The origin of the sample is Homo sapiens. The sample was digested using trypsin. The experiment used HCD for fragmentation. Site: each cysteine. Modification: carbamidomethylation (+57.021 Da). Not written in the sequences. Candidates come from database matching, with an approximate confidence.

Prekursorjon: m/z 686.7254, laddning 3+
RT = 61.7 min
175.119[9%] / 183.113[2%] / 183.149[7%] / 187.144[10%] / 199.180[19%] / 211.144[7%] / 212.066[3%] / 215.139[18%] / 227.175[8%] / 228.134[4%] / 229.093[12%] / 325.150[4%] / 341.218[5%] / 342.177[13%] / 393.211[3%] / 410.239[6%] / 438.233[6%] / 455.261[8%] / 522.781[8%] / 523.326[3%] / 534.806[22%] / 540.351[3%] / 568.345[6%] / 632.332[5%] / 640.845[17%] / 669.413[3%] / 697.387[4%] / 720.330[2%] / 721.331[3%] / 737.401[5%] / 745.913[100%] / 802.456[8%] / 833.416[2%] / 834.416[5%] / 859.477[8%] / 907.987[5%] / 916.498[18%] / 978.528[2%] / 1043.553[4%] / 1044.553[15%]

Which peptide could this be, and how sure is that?
LLNNLPLPDYVHPQLRR
Match probability: 99%

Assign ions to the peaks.
mz,ion
175.119,y1
183.149,internal LP-CO
199.180,a2
211.144,internal LP
227.175,b2
228.134,internal LN
229.093,internal NN
341.218,b3
342.177,internal LNN
438.233,b4-NH3
455.261,b4
534.806,y8++
540.351,a5
568.345,b5
632.332,y10-NH3++
640.845,y10++
669.413,y5
697.387,y11++
737.401,y12-NH3++
745.913,y12++
802.456,y13++
859.477,y14++
907.987,y15-NH3++
916.498,y15++

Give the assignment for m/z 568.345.
Ion: b5. m/z: 568.345. Corresponds to the first 5 residues (LLNNL), charge 1+.

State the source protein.
Armadillo repeat-containing protein 12 (ARMC12, Q5T9G4), residues 173 to 189.

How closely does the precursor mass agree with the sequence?
theoretical_mz=686.7251; error=+0.5 ppm.

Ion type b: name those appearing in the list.
b2, b3, b4 and b5.